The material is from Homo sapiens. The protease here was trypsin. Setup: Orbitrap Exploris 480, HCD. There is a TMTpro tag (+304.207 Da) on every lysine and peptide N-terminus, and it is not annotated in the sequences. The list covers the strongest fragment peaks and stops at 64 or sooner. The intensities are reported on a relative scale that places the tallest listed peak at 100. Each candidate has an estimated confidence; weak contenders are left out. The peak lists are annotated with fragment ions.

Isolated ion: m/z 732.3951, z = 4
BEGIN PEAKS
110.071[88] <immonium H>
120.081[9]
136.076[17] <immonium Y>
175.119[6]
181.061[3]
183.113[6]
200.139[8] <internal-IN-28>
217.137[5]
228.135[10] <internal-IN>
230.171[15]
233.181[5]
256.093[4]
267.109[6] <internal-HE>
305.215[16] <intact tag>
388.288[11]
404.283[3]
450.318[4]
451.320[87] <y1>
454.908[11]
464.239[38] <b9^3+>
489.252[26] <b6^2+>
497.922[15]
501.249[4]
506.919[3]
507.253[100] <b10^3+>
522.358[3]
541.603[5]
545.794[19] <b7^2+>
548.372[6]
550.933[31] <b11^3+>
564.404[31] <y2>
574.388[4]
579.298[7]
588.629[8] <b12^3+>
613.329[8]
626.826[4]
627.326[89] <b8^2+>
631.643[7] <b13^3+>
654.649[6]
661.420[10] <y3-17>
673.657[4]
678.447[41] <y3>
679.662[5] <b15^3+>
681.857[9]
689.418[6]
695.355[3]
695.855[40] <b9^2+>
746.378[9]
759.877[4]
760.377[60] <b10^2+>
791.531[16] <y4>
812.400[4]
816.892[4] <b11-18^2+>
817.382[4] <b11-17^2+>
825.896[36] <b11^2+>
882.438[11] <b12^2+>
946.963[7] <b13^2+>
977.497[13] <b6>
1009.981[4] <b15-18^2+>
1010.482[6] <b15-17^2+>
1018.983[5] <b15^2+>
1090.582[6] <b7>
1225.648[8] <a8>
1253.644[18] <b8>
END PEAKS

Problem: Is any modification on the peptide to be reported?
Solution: Nope.

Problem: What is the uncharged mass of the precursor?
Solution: The value is 2925.551 Da, the product of (m/z − 1.00728) and 4.

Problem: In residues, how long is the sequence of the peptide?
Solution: 20 residues long.

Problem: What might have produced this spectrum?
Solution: TREGNDLYHEMIESGVINLK, 0.99